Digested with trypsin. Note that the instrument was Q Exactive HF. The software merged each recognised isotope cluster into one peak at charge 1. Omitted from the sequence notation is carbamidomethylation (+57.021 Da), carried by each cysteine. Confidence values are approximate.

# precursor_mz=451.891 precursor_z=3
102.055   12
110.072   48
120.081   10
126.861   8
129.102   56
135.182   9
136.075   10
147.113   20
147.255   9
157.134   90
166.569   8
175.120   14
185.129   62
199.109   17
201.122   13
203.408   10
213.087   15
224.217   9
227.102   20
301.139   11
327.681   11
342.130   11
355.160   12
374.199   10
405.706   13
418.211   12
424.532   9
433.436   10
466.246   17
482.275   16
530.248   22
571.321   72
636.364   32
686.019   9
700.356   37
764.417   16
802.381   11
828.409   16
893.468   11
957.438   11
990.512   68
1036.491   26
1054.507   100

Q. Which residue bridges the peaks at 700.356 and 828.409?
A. The gap comes to 128.053. The residue that fits is glutamine (Q), residue mass 128.059.

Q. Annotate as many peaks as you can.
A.
| m/z | ion |
|---|---|
| 175.12 | y1 +R |
| 530.25 | y4 +HM[Oxidation]A |
| 700.36 | y6 +GI |
| 828.41 | y7 +Q |
| 957.44 | y8 +E |
| 1054.51 | y9 +P |
| 185.13 | b2 +LA |
| 764.42 | y7-64 |
| 990.51 | y9-64 |
| 1036.49 | y9-18 |
| 157.13 | a2 |
| 199.11 | internal PE-28 |
| 213.09 | internal DP |
| 227.10 | internal PE |
| 342.13 | internal DPE |
| 355.16 | internal PEQ |
| 102.06 | imm. E |
| 110.07 | imm. H |

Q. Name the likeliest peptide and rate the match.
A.
1. LADPEQGIHM[Oxidation]AR [0.99]

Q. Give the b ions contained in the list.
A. b2.

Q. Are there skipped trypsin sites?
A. The peptide contains none.

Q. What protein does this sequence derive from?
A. Trehalose-6-phosphate phosphatase (SMACR_07606, A0A8S9A197), residues 845 to 856.